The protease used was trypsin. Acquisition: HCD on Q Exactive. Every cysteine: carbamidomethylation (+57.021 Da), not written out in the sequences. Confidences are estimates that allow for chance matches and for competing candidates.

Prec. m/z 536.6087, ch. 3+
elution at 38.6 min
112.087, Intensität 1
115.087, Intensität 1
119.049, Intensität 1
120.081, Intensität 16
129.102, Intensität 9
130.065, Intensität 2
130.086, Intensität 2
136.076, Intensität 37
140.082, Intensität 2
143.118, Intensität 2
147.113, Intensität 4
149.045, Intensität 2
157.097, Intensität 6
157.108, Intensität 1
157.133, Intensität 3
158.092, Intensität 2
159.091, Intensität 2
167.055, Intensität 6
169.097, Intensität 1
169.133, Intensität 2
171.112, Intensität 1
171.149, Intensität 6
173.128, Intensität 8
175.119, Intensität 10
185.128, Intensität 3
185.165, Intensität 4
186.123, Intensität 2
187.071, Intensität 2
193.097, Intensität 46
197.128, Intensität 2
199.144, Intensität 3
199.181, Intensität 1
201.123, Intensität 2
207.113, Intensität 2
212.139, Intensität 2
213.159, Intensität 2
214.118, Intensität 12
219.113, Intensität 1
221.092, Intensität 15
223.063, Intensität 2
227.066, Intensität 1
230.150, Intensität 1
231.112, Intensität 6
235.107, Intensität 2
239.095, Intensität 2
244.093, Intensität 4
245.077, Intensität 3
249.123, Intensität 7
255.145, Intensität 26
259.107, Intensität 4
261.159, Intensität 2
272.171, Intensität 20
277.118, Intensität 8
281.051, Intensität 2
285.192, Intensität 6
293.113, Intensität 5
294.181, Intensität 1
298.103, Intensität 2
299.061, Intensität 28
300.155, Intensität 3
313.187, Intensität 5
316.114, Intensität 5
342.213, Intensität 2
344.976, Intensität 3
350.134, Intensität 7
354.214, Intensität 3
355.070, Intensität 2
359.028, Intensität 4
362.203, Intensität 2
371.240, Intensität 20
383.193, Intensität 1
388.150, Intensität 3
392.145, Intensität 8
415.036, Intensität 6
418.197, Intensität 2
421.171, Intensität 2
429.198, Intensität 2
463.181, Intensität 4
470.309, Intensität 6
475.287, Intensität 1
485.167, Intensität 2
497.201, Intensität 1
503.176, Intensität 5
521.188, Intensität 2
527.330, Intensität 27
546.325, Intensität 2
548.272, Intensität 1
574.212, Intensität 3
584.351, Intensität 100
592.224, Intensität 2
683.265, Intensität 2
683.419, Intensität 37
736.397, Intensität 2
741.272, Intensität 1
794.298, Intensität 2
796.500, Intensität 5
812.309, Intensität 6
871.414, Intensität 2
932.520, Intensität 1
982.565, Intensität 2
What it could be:
1. GYEFEDAIVGGVVPR, confident
Modified residues: none | Calculated mass: 1606.7991 Da | Precursor mass error: +3.2 ppm | Explained intensity: 77% | Cleavages seen: 13 of 14 | Precursor neutral mass: 1606.804 Da | Residues the ladder does not order: G1-Y2
Interpreted peaks: 112.09 [imm R-17] | 120.08 [imm F] | 129.10 [internal-VG-28] | 136.08 [imm Y] | 157.10 [internal-VG] | 157.11 [y1-18] | 157.13 [internal-AI-28] | 158.09 [y1-17] | 169.13 [internal-VP-28] | 171.15 [internal-VV-28] | 175.12 [y1] | 185.13 [internal-AI] | 185.17 [internal-IV-28] | 186.12 [y3^2+] | 187.07 [internal-DA] | 193.10 [a2] | 197.13 [internal-VP] | 199.14 [internal-VV] | 213.16 [internal-IV] | 214.12 [internal-VGG] | 221.09 [b2] | 227.07 [internal-ED-18] | 245.08 [internal-ED] | 249.12 [internal-EF-28] | 255.15 [y2-17] | 259.11 [internal-EF-18] | 272.17 [y2] | 277.12 [internal-EF] | 293.11 [internal-YE] | 298.10 [internal-EDA-18] | 300.16 [internal-DAI] | 313.19 [internal-VGGV] | 316.11 [internal-EDA] | 342.21 [y7^2+] | 350.13 [b3] | 354.21 [y3-17] | 371.24 [y3] | 392.15 [internal-FED] | 429.20 [internal-EDAI] | 463.18 [internal-FEDA] | 470.31 [y4] | 497.20 [b4] | 521.19 [internal-EFED] | 527.33 [y5] | 584.35 [y6] | 683.42 [y7] | 741.27 [b6] | 794.30 [b7-18] | 796.50 [y8] | 812.31 [b7] | 982.57 [y10]